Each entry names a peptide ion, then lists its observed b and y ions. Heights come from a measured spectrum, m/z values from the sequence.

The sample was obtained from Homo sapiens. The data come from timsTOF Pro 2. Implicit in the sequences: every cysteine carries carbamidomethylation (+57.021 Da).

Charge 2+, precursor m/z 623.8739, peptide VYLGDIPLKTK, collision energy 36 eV
263.139 31 b2
376.255 39 y3
489.340 27 y4
548.271 21 b5
586.392 100 y5
661.356 22 b6
699.476 35 y6
814.503 28 y7
871.492 39 b8
871.525 66 y8
984.609 19 y9
1147.672 28 y10

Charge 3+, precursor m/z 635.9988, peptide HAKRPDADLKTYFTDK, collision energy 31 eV
262.140 50 y2
353.193 70 b6^2
446.225 66 b8^2
451.735 70 y7^2
493.299 48 b4
508.277 61 y8^2
510.256 33 y4
566.815 54 b10^2
705.379 36 b6
772.404 100 b13^2
774.367 24 y6
822.928 27 b14^2
849.446 47 y14^2
884.965 45 y15^2
891.443 76 b8
902.462 47 y7
1015.546 35 y8
1201.610 16 y10

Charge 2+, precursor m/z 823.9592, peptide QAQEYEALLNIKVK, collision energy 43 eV
328.162 89 b3
374.276 61 y3
457.204 50 b4
487.360 100 y4
601.403 30 y5
620.267 58 b5
714.487 53 y6
749.310 58 b6
820.347 30 b7
827.571 41 y7
898.608 27 y8
933.431 48 b8
1027.651 23 y9
1046.515 70 b9
1160.558 19 b10
1190.714 63 y10
1319.757 52 y11
1447.816 38 y12
1518.853 38 y13

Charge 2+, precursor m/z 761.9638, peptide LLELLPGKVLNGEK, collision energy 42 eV
227.175 57 b2
333.177 23 y3
356.218 75 b3
447.220 47 y4
469.302 55 b4
560.304 34 y5
582.386 70 b5
659.372 37 y6
787.467 40 y7
844.489 78 y8
941.541 100 y9
1054.625 55 y10
1167.710 39 y11
1190.751 18 b11
1296.752 46 y12
1409.836 35 y13

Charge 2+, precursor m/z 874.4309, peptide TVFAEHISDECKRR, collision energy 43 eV
548.271 49 b5
619.346 90 y4
685.330 100 b6
748.388 68 y5
1000.473 38 b9
1129.516 18 b10

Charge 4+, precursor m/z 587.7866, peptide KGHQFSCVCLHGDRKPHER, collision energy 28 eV
269.640 84 y4^2
304.162 45 y2
343.174 34 b6^2
423.190 52 b7^2
469.252 100 y7^2
472.724 43 b8^2
497.762 63 y8^2
538.273 24 y4
552.739 55 b9^2
566.292 82 y9^2
598.310 9 b5
622.834 65 y10^2
685.342 18 b6
702.849 55 y11^2
752.383 35 y12^2
763.835 53 b13^2
822.469 67 y6
832.399 72 y13^2
845.372 72 b7
875.915 98 y14^2
944.441 18 b8

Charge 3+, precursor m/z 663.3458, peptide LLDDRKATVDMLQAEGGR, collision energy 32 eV
418.204 33 y4
489.242 69 y5
617.300 59 y6
629.827 100 b11^2
686.369 78 b12^2
730.384 35 y7
750.398 41 b13^2
812.462 33 b7
823.918 14 y15^2
850.438 43 b15^2
881.431 42 y16^2
976.452 54 y9
1012.579 12 b9
1127.605 7 b10
1258.646 14 b11

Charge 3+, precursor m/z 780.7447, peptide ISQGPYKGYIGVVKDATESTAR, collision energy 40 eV
434.236 51 y4
489.746 48 y9^2
539.280 45 y10^2
563.278 14 y5
582.806 63 b11^2
588.815 22 y11^2
617.325 33 y12^2
632.340 44 b12^2
664.326 12 y6
681.874 17 b13^2
735.363 9 y7
774.414 34 b7
783.910 100 y15^2
803.435 19 b15^2
838.954 42 b16^2
850.390 42 y8
889.478 51 b17^2
953.999 40 b18^2
978.015 58 y18^2
978.485 44 y9
994.499 43 b9
1006.526 36 y19^2
1070.555 42 y20^2
1077.553 20 y10
1107.583 19 b10
1114.071 32 y21^2
1164.605 17 b11
1233.643 32 y12
1263.673 25 b12
1362.742 30 b13

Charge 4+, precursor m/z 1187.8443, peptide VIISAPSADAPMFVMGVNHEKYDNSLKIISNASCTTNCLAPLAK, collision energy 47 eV
326.244 92 b3
413.276 74 b4
428.287 90 y4
484.313 100 b5
499.324 74 y5
886.482 51 y8
1337.636 94 b25^2

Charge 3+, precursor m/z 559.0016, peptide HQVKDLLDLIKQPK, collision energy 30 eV
266.125 100 b2
475.259 92 b8^2
531.801 87 b9^2
591.858 81 y10^2
608.315 52 b5
613.403 32 y5
652.390 94 b11^2
721.399 63 b6
726.487 55 y6
769.469 83 y13^2
834.483 29 b7
841.514 40 y7
1182.709 45 y10

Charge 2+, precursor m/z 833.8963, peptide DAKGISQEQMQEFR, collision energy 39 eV
315.166 42 b3
322.187 45 y2
372.188 38 b4
451.230 56 y3
485.272 100 b5
710.329 17 y5
829.405 29 b8
967.430 37 y7
1095.489 24 y8
1182.521 31 y9
1216.563 24 b11
1295.605 44 y10
1345.605 40 b12
1352.626 19 y11

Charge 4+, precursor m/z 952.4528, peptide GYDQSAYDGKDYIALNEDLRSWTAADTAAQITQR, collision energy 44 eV
336.119 75 b3
404.225 72 y3
444.749 91 y8^2
464.178 73 b4
517.309 97 y4
537.781 89 y10^2
622.247 96 b6
645.368 100 y5
682.276 67 b12^2
716.405 76 y6
774.336 65 b14^2
787.442 65 y7
888.490 88 y8
952.485 60 y17^2
1003.517 25 y9
1074.027 59 y19^2
1074.554 35 y10
1130.569 65 y20^2
1144.527 47 b20^2
1145.591 53 y11
1200.480 60 b11
1281.083 43 b22^2
1510.681 47 b27^2

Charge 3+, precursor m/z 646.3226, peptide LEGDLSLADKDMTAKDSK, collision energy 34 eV
234.145 32 y2
243.134 33 b2
300.155 53 b3
325.179 59 y6^2
349.172 44 y3
415.182 45 b4
477.267 27 y4
512.261 33 y9^2
528.266 33 b5
548.304 15 y5
569.774 45 y10^2
579.288 26 b11^2
605.293 62 y11^2
649.352 5 y6
661.835 39 y12^2
705.351 21 y13^2
728.383 32 b7
761.893 39 y14^2
780.392 24 y7
819.406 37 y15^2
847.917 100 y16^2
895.419 37 y8
895.927 26 b17^2
912.438 47 y17^2
914.447 47 b9
1023.514 18 y9
1138.541 5 y10
1209.578 24 y11

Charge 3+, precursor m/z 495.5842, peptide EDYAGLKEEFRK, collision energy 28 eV
245.077 51 b2
408.140 32 b3
418.735 35 y6^2
450.282 36 y3
475.277 40 y7^2
503.788 62 y8^2
536.199 28 b5
539.306 55 y9^2
579.325 42 y4
620.838 77 y10^2
678.351 31 y11^2
708.367 100 y5
836.462 20 y6
949.547 26 y7